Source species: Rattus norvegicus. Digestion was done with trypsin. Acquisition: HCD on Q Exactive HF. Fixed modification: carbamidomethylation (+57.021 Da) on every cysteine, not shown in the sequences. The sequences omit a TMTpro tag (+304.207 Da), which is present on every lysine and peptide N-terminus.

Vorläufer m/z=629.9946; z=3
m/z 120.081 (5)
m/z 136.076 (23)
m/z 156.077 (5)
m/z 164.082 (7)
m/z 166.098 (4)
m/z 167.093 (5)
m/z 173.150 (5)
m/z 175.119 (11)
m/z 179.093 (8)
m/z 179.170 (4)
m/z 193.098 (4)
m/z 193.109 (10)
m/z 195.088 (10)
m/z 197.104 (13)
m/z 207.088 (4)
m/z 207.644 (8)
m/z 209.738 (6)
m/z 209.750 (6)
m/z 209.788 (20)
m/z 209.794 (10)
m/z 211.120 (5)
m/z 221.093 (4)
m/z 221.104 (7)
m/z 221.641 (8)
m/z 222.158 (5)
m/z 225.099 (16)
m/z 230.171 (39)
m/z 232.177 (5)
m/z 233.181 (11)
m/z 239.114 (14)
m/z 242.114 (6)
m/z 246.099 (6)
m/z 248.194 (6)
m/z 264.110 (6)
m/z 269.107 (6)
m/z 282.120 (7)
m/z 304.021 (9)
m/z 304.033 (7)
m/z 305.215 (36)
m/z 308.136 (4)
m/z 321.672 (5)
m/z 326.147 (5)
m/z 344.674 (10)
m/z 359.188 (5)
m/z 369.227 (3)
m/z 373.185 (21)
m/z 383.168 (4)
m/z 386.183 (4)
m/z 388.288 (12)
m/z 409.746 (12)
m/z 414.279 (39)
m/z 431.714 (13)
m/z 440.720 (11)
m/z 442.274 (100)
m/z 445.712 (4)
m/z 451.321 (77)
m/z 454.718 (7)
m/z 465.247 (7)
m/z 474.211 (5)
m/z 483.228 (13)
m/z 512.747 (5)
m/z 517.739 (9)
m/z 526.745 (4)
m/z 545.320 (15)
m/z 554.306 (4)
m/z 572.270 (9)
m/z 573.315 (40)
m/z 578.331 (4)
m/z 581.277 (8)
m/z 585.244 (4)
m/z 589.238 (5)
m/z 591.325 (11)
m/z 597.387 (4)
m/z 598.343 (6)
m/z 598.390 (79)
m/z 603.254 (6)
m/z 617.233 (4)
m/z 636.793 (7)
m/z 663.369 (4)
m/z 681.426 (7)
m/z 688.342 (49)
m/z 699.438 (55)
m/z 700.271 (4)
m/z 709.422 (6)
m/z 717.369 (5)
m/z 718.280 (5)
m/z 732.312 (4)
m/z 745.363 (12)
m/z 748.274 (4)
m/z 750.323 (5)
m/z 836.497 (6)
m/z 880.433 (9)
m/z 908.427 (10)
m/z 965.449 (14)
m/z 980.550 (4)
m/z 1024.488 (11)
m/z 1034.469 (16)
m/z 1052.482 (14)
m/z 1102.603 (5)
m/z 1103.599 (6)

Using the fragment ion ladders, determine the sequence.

The neutral mass of the precursor (m/z 629.9946, 3+) is 1886.962 Da.

y ladder, read from the C-terminal end, beginning with water plus a proton (19.018):
y1 451.321: +432.303 = K(+304.21)
y2 598.390: +147.069 = F
y3 699.438: +101.048 = T
y4 836.497: +137.059 = H
y6 980.550: +144.053 = tentatively G + S, order unknown
The last y ion falls 907.42 short of MH+, which corresponds to an unread stretch

b series, N-terminal residue first, counted from a proton (1.007):
b1 442.274: +441.267 = H with the terminal +304.21
b2 573.315: +131.041 = M
b3 688.342: +115.027 = possibly D
b4 745.363: +57.021 = G
b5 908.427: +163.064 = Y
b6 965.449: +57.022 = G
b7 1052.482: +87.033 = S

These steps get as far as HM(115.027 Da)GYGSHTFK, leaving the gaps open.

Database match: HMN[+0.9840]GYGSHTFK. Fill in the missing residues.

N[+0.9840] weighs 115.027, for the gap of 115.027.
Total: 1886.959 Da calculated, 1886.962 Da from the precursor.

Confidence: 99%
Peak annotations:
451.32	y1
598.39	y2
699.44	y3
836.50	y4
980.55	y6
442.27	b1
221.64	b1++
573.32	b2
688.34	b3
344.67	b3++
745.36	b4
373.19	b4++
908.43	b5
454.72	b5++
965.45	b6
483.23	b6++
1052.48	b7
526.75	b7++
681.43	y3-H2O
409.75	y4-H2O++
445.71	b5-H2O++
1034.47	b7-H2O
517.74	b7-H2O++
636.79	b9-H2O++
414.28	a1
545.32	a2
717.37	a4
880.43	a5
1024.49	a7
193.10	internal GY-CO
197.10	internal SH-CO
207.09	internal SH-H2O
211.12	internal HT-CO
221.09	internal GY
221.10	internal HT-H2O
225.10	internal SH
239.11	internal HT
264.11	internal GSH-H2O
282.12	internal GSH
308.14	internal SHT-H2O
326.15	internal SHT
383.17	internal GSHT
386.18	internal HTF
120.08	F immonium
136.08	Y immonium
305.22	cleaved tag